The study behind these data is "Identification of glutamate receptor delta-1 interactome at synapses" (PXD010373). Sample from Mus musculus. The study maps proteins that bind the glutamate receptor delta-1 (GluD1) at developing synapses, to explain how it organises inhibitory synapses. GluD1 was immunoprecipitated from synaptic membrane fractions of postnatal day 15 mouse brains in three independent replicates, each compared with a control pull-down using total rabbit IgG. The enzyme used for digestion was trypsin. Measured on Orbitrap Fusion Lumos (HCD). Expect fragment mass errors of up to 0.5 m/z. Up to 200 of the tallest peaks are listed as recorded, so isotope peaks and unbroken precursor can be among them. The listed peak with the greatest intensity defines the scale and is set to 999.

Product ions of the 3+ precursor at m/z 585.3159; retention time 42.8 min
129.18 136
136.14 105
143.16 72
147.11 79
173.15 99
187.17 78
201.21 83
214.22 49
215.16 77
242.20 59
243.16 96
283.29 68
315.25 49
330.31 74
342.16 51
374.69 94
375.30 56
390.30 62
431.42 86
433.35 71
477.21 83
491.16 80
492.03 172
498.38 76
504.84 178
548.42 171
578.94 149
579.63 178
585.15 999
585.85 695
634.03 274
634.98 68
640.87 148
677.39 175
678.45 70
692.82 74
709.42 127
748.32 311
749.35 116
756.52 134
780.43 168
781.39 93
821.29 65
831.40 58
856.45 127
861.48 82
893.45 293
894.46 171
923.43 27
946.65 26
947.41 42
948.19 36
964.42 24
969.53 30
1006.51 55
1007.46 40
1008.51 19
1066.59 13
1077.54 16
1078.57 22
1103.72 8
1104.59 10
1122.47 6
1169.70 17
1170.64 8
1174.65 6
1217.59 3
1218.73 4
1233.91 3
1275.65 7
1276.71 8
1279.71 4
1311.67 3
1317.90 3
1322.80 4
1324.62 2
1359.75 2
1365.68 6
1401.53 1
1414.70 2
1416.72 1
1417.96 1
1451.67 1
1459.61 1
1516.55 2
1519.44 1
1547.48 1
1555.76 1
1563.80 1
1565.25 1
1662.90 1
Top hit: LEVHTEALIAEASKDK, 0.99
Mods: none
Calculated monoisotopic mass: 1752.9258 Da
Explained intensity: 45%
Bonds covered: 15 of 15
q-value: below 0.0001
Taxon: Mus musculus
Measured neutral mass: 1752.926 Da
Order taken from the database: none
Annotated peaks: 147.11 [y1]; 390.30 [y3]; 477.21 [y4]; 548.42 [y5]; 677.39 [y6]; 748.32 [y7]; 374.69 [y7^2+]; 861.48 [y8]; 431.42 [y8^2+]; 1174.65 [y11]; 1275.65 [y12]; 756.52 [y14^2+]; 504.84 [y14^3+]; 821.29 [y15^2+]; 243.16 [b2]; 342.16 [b3]; 709.42 [b6]; 780.43 [b7]; 893.45 [b8]; 1006.51 [b9]; 1077.54 [b10]; 498.38 [b14^3+]; 129.18 [y1-H2O]; 215.16 [a2]; 579.63 [precursor-H2O^3+]; 678.45 [y6 isotope]; 749.35 [y7 isotope]; 781.39 [b7 isotope]; 894.46 [b8 isotope]; 1007.46 [b9 isotope]